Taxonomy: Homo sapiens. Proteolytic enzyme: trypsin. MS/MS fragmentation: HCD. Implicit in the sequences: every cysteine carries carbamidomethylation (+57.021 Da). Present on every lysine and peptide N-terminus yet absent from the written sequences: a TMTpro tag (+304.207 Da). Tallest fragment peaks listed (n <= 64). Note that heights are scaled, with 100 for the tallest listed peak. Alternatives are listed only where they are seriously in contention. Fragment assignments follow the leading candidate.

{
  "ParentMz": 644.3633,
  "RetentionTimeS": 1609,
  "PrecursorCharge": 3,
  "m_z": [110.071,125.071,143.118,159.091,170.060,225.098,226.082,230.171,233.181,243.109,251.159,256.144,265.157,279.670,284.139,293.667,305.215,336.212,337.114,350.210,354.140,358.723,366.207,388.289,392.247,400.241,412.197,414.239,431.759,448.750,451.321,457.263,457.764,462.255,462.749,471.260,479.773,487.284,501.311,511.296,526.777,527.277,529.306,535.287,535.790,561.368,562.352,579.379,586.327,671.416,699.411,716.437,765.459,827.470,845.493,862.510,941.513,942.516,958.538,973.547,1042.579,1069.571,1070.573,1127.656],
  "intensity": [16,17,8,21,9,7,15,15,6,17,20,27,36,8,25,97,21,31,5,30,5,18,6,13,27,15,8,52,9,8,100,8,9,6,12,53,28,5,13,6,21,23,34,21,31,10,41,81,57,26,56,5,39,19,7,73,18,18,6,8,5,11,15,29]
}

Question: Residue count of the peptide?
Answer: Length: 11 residues.

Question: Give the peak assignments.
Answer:
y1: 451.321
b3^2: 293.667
y2: 579.379
y4: 862.510
b3: 586.327
b4: 699.411
b6^2: 471.260
b5^2: 414.239
y2-NH3: 562.352
y3: 765.459
b2^2: 265.157
b2: 529.306
b4^2: 350.210
b1: 392.247
int PW-CO: 256.144
a4: 671.416
int PW: 284.139
b7-NH3^2 iso1: 527.277
W immonium: 159.091
intact tag: 305.215
b7-NH3^2: 526.777
b7^2: 535.287
b5: 827.470
b6 iso1: 942.516
b6: 941.513
int QN: 243.109
H immonium: 110.071
a2: 501.311
b6-NH3^2: 462.749
b7: 1069.571
y2-H2O: 561.368
y4^2: 431.759
int QPW: 412.197
y5-NH3: 973.547
y4-NH3: 845.493
b2-H2O: 511.296
b6-H2O^2: 462.255

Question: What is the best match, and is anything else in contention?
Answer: SHGLQNQPWQK (prob. 99%)

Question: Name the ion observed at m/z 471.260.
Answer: At m/z 471.260: b6^2, corresponding to the first 6 residues (SHGLQN), charge 2+.